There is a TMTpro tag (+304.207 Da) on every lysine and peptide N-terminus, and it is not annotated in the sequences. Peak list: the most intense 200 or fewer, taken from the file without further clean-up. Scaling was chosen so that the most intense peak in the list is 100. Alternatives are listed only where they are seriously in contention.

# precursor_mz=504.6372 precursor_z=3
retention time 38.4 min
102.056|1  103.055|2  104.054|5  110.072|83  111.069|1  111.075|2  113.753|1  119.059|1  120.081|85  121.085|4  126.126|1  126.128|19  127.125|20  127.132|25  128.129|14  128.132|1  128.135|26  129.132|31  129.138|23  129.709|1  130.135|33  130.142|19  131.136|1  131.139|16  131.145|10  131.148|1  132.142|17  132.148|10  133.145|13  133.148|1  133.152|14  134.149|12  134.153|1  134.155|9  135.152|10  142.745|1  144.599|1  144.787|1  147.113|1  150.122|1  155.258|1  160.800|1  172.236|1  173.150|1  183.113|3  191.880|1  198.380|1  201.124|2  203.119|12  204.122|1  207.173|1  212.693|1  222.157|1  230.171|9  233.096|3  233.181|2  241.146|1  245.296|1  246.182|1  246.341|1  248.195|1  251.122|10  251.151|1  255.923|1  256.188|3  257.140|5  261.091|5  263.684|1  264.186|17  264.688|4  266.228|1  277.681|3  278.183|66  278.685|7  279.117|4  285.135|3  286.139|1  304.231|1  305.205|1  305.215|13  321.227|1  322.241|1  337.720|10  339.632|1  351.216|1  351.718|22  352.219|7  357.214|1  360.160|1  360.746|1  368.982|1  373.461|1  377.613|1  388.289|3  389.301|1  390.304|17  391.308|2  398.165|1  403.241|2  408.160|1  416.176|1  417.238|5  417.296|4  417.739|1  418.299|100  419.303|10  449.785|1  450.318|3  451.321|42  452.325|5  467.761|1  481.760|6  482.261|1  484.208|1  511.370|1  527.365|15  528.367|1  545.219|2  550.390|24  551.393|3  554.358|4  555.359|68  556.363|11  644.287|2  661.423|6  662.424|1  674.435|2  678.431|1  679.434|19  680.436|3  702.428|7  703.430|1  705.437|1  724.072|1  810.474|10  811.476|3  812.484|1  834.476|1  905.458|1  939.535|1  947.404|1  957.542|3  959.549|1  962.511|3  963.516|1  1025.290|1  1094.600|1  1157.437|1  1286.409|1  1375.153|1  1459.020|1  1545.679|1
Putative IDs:
* LHFMEVK (confidence 99%)
Modifications: only the fixed ones
Elemental formula: C58[13C]14H116N12[15N]4O16S
Calculated monoisotopic mass: 1510.8827 Da
Intensity explained: 90%
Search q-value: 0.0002
Protein match: Myosin-binding protein C, cardiac-type (Mybpc3, O70468)
Stretches of unproven order: none
Ion assignments: 418.299 (b_1), 120.081 (imm(F)), 110.072 (imm(H)), 555.359 (b_2), 278.183 (b_2++), 451.321 (y_1), 130.135 (reporter ion), 129.132 (reporter ion), 128.135 (reporter ion), 127.132 (reporter ion), 550.390 (y_2), 129.138 (reporter ion), 351.718 (b_3++), 127.125 (reporter ion), 126.128 (reporter ion), 130.142 (reporter ion), 679.434 (y_3), 132.142 (reporter ion), 390.304 (a_1), 131.139 (reporter ion), 527.365 (a_2), 128.129 (reporter ion), 133.152 (reporter ion), 305.215 (intact tag), 133.145 (reporter ion), 134.149 (reporter ion), 556.363 (b_2 isotope), 132.148 (reporter ion), 135.152 (reporter ion), 810.474 (y_4), 251.122 (internal-FM-CO), 131.145 (reporter ion), 419.303 (b_1 isotope), 134.155 (reporter ion), 278.685 (b_2++ isotope), 702.428 (b_3), 352.219 (b_3++ isotope), 481.760 (b_5++), 661.423 (y_3-H2O), 261.091 (internal-ME), 417.238 (b_4++), 104.054 (imm(M)), 452.325 (y_1 isotope), 257.140 (internal-HF-CO), 121.085 (imm(F) isotope), 279.117 (internal-FM), 551.393 (y_2 isotope), 285.135 (internal-HF), 680.436 (y_3 isotope), 962.511 (b_5), 811.476 (y_4 isotope), 957.542 (y_5), 233.096 (internal-ME-CO), 111.075 (imm(H) isotope), 391.308 (a_1 isotope), 545.219 (internal-HFME), 674.435 (a_3), 528.367 (a_2 isotope), 408.160 (internal-FME), 133.148 (reporter ion), 131.148 (reporter ion), 417.739 (b_4++ isotope), 963.516 (b_5 isotope), 482.261 (b_5++ isotope), 662.424 (y_3-H2O isotope), 1094.600 (y_6), 128.132 (reporter ion), 812.484 (y_4 2nd isotope), 131.136 (reporter ion), 360.160 (internal-MEV), 703.430 (b_3 isotope), 126.126 (reporter ion), 939.535 (y_5-H2O), 286.139 (internal-HF isotope), 102.056 (imm(E)), 416.176 (internal-HFM), 134.153 (reporter ion)

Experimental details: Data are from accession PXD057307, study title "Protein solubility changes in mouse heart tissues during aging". Organism of origin: Mus musculus. Conditions of this sample: material: heart tissue; fraction: 31. Protease: trypsin. Fragmentation by HCD; spectra measured on Q Exactive HF.